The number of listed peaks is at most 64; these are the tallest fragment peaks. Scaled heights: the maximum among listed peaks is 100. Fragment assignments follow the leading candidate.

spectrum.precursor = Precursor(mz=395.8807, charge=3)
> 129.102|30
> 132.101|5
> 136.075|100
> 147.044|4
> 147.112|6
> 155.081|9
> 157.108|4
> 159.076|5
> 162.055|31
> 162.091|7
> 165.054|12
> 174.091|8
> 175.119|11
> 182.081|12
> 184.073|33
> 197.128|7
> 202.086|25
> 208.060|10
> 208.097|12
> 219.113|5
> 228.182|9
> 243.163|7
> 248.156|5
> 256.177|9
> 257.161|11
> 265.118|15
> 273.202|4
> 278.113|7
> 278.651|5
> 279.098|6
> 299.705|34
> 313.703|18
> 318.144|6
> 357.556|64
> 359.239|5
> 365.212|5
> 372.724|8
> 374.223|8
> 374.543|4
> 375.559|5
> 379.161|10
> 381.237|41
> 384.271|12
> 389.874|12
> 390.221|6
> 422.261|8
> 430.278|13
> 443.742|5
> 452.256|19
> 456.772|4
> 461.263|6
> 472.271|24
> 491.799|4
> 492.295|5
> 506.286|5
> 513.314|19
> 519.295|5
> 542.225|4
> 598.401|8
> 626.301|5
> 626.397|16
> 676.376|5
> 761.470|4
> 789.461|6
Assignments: 182.081 [y1]; 256.177 [b2]; 384.271 [b3]; 513.314 [b4]; 257.161 [b4(2+)]; 626.397 [b5]; 313.703 [b5(2+)]; 789.461 [b6]; 452.256 [b7(2+)]; 265.118 [y2-H2O]; 379.161 [y3-H2O]; 542.225 [y4-H2O]; 248.156 [b4-H2O(2+)]; 443.742 [b7-NH3(2+)]; 228.182 [a2]; 598.401 [a5]; 761.470 [a6]; 389.874 [p-H2O(3+)]; 136.075 [Y immonium]
Best candidate: RVKEIYNTY [more likely than not, 75%]; else RVKELYNTY [less likely, 20%]
The sequence fits with Ile and with Leu.

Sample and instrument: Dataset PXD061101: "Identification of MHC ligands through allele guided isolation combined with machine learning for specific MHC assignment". The biological source of the sample is Homo sapiens. W6/32 immunoprecipitation of MHC class I from CHAPS lysates, TFA elution, split onto C18 Sep-Pak with 5/20/35/50% ACN or sequential elution, C18 desalting; nanoLC (EASY-nLC 1200, C18-AQ, 44 min) on Orbitrap Exploris 480 / Q Exactive, DDA. Sample conditions: strain: LP-1; material: cell line MHC class I immunopeptides; extract: sequential acetonitrile elution (mix). Protease: none. For these spectra the fragmentation method was HCD.